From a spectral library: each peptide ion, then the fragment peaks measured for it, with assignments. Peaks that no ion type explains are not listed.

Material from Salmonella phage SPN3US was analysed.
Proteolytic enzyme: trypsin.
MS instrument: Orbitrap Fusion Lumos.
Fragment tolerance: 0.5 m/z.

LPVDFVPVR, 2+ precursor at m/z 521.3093
(120.1 2.6) imm(F)
(175.1 8.4) y1+
(183.1 19.2) a2+
(211.2 26.4) b2+
(310.2 2.6) b3+
(354.2 5.9) y3-NH3+
(371.2 29.3) y3+
(425.2 5.2) b4+
(464.8 64.1) y8++
(470.3 16.8) y4+
(617.4 37.8) y5+
(618.2 3.9) y5+ iso1
(671.4 1.8) b6+
(732.5 100.0) y6+
(733.5 5.5) y6+ iso1
(831.5 61.3) y7+
(832.5 6.4) y7+ iso1
(928.6 17.4) y8+
(929.6 1.4) y8+ iso1
Estimated confidence: 99%

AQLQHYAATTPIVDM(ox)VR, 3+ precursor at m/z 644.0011
(136.1 8.1) imm(Y)
(175.2 16.9) y1+
(183.1 56.4) b2-NH3+
(200.1 37.4) b2+
(211.2 27.4) y3++
(407.0 9.4) b7++
(421.4 15.5) y3+
(423.4 80.9) y7++
(442.4 8.3) b8++
(536.3 22.7) y4+
(537.2 8.2) y4+ iso1
(578.4 14.7) b5+
(635.4 100.0) y5+
(636.3 30.6) y5+ iso1
(741.4 17.7) b6+
(742.4 8.3) b6+ iso1
(748.4 27.1) y6+
(749.4 15.1) y6+ iso1
(812.5 19.7) b7+
(813.4 13.1) b7+ iso1
(845.5 94.9) y7+
(846.5 39.8) y7+ iso1
(883.4 28.1) b8+
(884.5 15.0) b8+ iso1
(966.5 13.1) b9-H2O+
(984.6 8.3) b9+
(1067.6 10.1) b10-H2O+
Estimated confidence: 99%

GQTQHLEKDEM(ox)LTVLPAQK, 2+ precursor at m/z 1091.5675
(129.2 4.0) y1-H2O+
(147.2 3.0) y1+
(169.1 2.4) b2-NH3+
(186.1 5.9) b2+
(257.2 5.7) y2-H2O+
(258.2 8.2) y2-NH3+
(275.3 10.7) y2+
(346.2 3.1) y3+
(425.2 5.8) y4-H2O+
(443.3 100.0) y4+
(444.3 6.6) y4+ iso1
(524.3 5.7) a5+
(539.4 2.4) y5-NH3+
(552.3 10.6) b5+
(556.4 20.1) y5+
(655.5 4.5) y6+
(665.3 11.0) b6+
(794.5 11.8) b7+
(852.5 3.8) y8-NH3+
(884.7 3.6) y15++
(922.5 3.0) b8+
(1016.7 2.6) y9+
(1037.6 5.4) b9+
(1626.7 2.8) b14+
(1739.8 3.0) b15+
Estimated confidence: 99%

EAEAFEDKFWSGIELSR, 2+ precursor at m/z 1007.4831
(120.1 100.0) imm(F)
(175.1 63.3) y1+
(183.2 35.9) b2-H2O+
(201.1 53.1) b2+
(262.2 49.9) y2+
(312.1 49.5) b3-H2O+
(330.2 45.5) b3+
(375.1 39.4) y3+
(617.2 32.3) y5+
(947.5 46.6) y8+
(1094.5 35.3) y9+
Estimated confidence: 99%